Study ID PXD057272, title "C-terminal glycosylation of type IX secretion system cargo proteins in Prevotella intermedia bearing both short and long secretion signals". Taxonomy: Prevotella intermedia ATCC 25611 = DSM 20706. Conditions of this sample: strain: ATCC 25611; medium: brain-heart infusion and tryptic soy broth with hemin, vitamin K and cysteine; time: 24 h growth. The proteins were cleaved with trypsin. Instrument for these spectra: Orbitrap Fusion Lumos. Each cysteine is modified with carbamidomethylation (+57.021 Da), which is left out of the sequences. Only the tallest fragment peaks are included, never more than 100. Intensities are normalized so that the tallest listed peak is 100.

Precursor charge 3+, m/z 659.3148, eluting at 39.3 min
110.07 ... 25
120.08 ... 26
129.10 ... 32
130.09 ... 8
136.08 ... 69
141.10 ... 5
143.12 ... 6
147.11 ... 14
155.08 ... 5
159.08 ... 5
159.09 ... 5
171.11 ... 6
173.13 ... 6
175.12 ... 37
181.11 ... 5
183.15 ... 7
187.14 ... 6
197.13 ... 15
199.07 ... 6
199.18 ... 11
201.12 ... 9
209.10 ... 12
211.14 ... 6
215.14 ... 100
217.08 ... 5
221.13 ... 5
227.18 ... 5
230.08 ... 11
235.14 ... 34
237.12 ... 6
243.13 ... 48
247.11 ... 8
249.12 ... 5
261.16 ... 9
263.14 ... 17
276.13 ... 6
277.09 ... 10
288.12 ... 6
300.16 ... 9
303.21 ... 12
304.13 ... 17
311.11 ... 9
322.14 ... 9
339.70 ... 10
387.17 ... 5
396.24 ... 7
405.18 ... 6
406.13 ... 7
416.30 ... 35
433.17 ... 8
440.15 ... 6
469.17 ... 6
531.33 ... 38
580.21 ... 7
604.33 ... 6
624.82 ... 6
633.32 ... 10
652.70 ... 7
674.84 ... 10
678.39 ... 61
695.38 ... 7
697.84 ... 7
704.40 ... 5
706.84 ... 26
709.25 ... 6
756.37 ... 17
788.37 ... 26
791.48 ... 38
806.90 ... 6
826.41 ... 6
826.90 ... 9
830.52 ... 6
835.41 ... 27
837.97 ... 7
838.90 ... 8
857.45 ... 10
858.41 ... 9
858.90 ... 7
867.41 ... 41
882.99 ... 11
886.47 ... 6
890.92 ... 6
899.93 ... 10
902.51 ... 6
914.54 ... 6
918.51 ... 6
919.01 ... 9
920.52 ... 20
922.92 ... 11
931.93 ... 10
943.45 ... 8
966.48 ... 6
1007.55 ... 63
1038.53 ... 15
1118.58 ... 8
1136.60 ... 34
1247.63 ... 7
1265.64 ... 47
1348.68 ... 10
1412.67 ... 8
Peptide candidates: {"LEGTYM[+15.9949]EESELFDLKR": 0.99}
Chemical formula: C86H134N20O31S; Monoisotopic mass: 1974.9245 Da; Error: -1.0 ppm; Bond coverage: 15 of 15; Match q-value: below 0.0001; Order taken from the database: none
Fragment matches:
  215.14 a2
  136.08 Y immonium
  1007.55 y8
  678.39 y5
  243.13 b2
  1265.64 y10
  867.41 y14++
  531.33 y4
  791.48 y6
  175.12 y1
  416.30 y3
  1136.60 y9
  835.41 y14-CH4SO++
  788.37 y12++
  706.84 y11++
  120.08 F immonium
  920.52 y7
  304.13 internal-GTY-H2O
  756.37 y12-CH4SO++
  303.21 y2
  922.92 y15-H2O++
  633.32 y10++
  674.84 y11-CH4SO++
  1348.68 y11-CH4SO
  931.93 y15++
  277.09 internal-M[+15.9949]E
  339.70 y5++
  899.93 y15-CH4SO++
  300.16 b3
  322.14 internal-GTY
  311.11 internal-YM[+15.9949]
  1412.67 y11
  838.90 y13++
  1118.58 y9-H2O
  396.24 y6++
  406.13 internal-M[+15.9949]EE
  697.84 y11-H2O++
  858.90 y14-NH3++
  1247.63 y10-H2O
  902.51 y7-H2O
  469.17 internal-GTYM[+15.9949]
  440.15 internal-YM[+15.9949]E
  806.90 y13-CH4SO++
  199.07 internal-ES-H2O
  288.12 internal-EGT
  217.08 internal-ES
  159.08 internal-GT